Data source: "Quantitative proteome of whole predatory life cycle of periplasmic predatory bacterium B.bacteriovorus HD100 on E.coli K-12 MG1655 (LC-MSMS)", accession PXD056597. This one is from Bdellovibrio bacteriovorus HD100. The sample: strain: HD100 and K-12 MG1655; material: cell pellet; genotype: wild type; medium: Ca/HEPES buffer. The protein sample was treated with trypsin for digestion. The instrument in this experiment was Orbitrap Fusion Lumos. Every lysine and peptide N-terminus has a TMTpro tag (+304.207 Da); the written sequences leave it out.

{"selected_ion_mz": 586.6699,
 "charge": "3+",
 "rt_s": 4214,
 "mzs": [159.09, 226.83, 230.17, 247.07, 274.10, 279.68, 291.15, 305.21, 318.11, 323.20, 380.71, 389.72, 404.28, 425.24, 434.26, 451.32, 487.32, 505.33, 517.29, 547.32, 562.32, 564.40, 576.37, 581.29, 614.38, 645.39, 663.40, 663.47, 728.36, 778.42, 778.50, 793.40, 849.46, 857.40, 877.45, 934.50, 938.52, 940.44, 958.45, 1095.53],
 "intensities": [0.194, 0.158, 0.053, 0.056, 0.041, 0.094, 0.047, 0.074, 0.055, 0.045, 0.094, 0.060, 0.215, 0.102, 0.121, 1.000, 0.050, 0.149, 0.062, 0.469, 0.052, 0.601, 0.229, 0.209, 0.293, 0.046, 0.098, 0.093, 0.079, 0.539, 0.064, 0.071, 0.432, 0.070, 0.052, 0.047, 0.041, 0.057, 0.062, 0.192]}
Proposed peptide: VTASDAMDVIK - 0.99
PTMs: only the fixed ones | Formula: C64[13C]14H134N14[15N]4O24S | Calculated mass: 1756.9890 Da | Precursor mass error: -0.7 ppm | Explained intensity: 61% | Observed mass: 1756.988 Da | Residues whose order the peaks leave open: none
Matched peaks: 451.32: y1, 564.40: y2, 663.47: y3, 778.50: y4, 404.28: b1, 505.33: b2, 576.37: b3, 663.40: b4, 778.42: b5, 849.46: b6, 1095.53: b8, 487.32: b2-H2O, 645.39: b4-H2O, 247.07: internal MD, 274.10: internal ASD, 318.11: internal DAM, 305.21: intact tag